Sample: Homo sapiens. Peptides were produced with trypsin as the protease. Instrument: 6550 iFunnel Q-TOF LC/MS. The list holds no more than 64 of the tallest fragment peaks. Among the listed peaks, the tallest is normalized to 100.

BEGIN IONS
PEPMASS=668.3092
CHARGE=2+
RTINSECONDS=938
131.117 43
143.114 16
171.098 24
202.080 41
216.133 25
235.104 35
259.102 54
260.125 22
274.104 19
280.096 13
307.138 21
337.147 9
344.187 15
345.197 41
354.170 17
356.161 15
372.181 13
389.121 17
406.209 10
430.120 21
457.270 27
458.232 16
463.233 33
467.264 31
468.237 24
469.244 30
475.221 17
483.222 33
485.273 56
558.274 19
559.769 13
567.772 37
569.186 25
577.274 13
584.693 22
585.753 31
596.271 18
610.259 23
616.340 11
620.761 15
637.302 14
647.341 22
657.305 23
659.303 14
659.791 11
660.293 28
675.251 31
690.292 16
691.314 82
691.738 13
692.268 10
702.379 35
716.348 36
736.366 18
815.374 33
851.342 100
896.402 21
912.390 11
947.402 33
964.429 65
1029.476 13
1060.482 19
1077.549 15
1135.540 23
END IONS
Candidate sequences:
* SNGLIC(cam)GGNGVC(cam)K, probability 99%
Mass error: -2.4 ppm
Intensity explained: 43%
Source protein: Integrin beta-1 (ITGB1, P05556)
Residues: 563-575
Taxon: Homo sapiens
Precursor neutral mass: 1334.604 Da
Residues the ladder does not order: S1-N2, C12-K13
Fragment ions: b2 (202.080); b3 (259.102); y2 (307.138); b4-H2O (354.170); b4 (372.181); internal-C(cam)GGN (389.121); y3 (406.209); y4 (463.233); b5-H2O (467.264); b5-NH3 (468.237); b5 (485.273); y11++ (567.772); y5 (577.274); prec-H2O++ (659.303); prec-NH3++ (659.791); y7 (691.314); y8 (851.342); b10-H2O (912.390); y9-NH3 (947.402); y9 (964.429); b11 (1029.476); y10-NH3 (1060.482)